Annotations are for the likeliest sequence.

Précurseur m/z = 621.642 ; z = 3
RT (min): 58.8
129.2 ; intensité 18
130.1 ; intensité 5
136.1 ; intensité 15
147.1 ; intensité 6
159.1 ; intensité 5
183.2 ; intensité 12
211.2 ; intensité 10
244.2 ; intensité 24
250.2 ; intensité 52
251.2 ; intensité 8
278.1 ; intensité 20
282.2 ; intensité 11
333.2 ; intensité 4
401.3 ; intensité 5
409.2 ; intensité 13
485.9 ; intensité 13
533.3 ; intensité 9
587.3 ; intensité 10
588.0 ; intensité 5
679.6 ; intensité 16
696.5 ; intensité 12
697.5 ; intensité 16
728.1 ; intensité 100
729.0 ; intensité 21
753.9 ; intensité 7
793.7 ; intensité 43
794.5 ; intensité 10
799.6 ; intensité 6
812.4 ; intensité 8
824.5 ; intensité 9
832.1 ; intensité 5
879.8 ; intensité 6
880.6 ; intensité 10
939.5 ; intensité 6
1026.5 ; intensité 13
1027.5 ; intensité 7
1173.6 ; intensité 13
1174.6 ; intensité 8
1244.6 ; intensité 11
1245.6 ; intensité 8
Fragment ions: y3 +GTR 333.2, y5 +SL 533.3, y6 +Y 696.5, y7 +K 824.5, y8 +D 939.5, y9 +S 1026.5, y10 +F 1173.6, y10++ 587.3, y11 +A 1244.6, y12++ +L 679.6, y13++ +P 728.1, y13+++ 485.9, y14++ +M 793.7, b2 +NY 278.1, b3 +M 409.2, a2 250.2, imm. Y 136.1, y9 M+1 1027.5, y10 M+1 1174.6, y11 M+1 1245.6
Best hit: NYMPLAFSDKYSLGTR (confidence 0.99)
Calculated mass: 1861.9033 Da; Share of listed intensity explained: 66%; Backbone bonds with an ion: 11 of 15; From protein: Isoform 2 of Dynactin subunit 4 (Dctn4, Q8CBY8-2); Position in protein: 172-187; Species: Mus musculus; Observed mass: 1861.904 Da; Order not shown by the fragments: N1-Y2, S12-L13, G14-R16

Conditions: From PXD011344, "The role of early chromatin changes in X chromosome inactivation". The origin of the sample is Mus musculus. Conditions of this sample: strain: TX1072 female embryonic stem cell line or derived clone; material: embryonic stem cell nuclear extract; extract: anti-FLAG immunoprecipitation, on-bead digest. Digestion of the proteins employed trypsin. Run on Orbitrap Fusion, fragmented with HCD. Fragments were measured at unit resolution, so match them within 0.5 m/z.